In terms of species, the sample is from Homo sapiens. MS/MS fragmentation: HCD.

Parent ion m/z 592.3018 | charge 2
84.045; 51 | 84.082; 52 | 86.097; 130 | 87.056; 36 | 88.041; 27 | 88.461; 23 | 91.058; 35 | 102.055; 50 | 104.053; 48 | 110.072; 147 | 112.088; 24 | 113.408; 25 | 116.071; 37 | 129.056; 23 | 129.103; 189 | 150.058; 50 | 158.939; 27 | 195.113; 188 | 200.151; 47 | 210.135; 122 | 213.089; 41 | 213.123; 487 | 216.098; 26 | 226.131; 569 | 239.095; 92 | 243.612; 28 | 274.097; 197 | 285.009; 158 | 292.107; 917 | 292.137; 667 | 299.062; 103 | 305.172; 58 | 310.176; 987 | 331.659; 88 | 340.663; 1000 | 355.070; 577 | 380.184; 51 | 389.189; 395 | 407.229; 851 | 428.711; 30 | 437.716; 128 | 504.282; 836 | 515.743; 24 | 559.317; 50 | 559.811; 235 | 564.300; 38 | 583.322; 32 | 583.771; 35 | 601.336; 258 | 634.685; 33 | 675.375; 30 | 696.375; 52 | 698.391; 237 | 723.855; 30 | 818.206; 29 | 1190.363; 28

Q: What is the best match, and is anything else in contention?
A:
* QYGHPPPPPPP: 90%

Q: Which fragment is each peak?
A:
ion	m/z
immonium Q-NH3	84.045
immonium H	110.072
y1	116.071
y2-H2O	195.113
y2	213.123
b5++	292.137
y3	310.176
b6-H2O++	331.659
b6++	340.663
b7-H2O++	380.184
b7++	389.189
y4	407.229
b8-H2O++	428.711
b8++	437.716
y5	504.282
int(PPPPPP)	583.322
y6	601.336
y7	698.391

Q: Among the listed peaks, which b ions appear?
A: b5, b6, b7 and b8.